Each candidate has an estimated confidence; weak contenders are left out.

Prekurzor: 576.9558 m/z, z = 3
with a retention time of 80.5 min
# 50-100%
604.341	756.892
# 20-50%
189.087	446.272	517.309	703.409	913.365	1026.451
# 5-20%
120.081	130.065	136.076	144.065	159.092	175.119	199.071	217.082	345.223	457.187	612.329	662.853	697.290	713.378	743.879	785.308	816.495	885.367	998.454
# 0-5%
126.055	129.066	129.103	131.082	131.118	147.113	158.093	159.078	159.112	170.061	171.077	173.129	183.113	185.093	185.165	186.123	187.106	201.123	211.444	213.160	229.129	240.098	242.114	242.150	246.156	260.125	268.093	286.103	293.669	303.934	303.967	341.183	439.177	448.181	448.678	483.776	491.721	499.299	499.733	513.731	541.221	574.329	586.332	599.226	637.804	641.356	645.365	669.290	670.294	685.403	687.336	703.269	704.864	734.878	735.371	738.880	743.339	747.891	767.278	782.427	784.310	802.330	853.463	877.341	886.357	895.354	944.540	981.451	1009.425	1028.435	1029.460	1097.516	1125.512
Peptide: none found
Measured neutral mass: 1727.846 Da

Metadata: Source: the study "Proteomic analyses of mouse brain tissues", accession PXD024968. The analysed material came from Mus musculus. Digestion protease: trypsin. Note that the data were acquired on Q Exactive HF with HCD fragmentation.